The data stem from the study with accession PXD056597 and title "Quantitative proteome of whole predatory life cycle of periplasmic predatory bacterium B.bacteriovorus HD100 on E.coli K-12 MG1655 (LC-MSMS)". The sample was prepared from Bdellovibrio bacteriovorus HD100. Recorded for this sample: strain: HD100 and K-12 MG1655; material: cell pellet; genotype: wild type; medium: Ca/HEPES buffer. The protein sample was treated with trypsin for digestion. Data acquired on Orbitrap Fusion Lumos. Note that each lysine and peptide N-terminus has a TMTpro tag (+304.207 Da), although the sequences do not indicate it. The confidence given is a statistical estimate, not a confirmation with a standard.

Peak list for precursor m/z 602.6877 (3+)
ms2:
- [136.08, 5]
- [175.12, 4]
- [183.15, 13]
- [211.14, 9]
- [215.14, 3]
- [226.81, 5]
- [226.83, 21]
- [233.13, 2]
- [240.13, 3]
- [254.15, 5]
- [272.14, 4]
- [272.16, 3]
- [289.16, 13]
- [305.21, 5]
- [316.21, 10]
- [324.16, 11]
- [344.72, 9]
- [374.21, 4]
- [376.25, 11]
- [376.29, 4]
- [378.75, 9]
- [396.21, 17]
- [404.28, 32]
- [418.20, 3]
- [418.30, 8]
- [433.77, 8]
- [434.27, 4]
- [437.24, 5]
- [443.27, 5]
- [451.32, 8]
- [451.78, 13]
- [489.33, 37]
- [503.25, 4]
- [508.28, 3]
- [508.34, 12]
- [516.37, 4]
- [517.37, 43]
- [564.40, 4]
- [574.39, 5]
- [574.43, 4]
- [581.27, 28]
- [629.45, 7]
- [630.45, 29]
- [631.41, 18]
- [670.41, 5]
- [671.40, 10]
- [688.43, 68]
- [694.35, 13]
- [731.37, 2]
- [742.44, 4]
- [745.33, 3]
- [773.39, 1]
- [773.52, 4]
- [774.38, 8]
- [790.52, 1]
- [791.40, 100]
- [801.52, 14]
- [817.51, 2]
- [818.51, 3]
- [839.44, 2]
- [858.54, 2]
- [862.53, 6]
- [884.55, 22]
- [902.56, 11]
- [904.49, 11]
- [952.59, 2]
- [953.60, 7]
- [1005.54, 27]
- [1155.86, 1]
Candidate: VLNGITLPIYENR, high
PTMs: only the fixed ones | Explained intensity: 65% | Cleavages seen: 12 of 12 | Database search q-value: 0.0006 | Precursor neutral mass: 1805.041 Da | Order not fixed by the main ion series: none
Peak labels:
136.08  Imm-Y
175.12  y1
183.15  LP-CO internal
211.14  LP internal
215.14  IT internal
254.15  GIT-H2O internal
272.14  y2-NH3
272.16  GIT internal
289.16  y2
305.21  whole tag
374.21  PIY internal
376.29  a1
396.21  y6^2
404.28  b1
418.20  y3
503.25  PIYE internal
517.37  b2
581.27  y4
631.41  b3
671.40  b4-NH3
688.43  b4
694.35  y5
773.39  y6-H2O
773.52  a5
774.38  y6-NH3
791.40  y6
801.52  b5
884.55  b6-H2O
902.56  b6
904.49  y7
1005.54  y8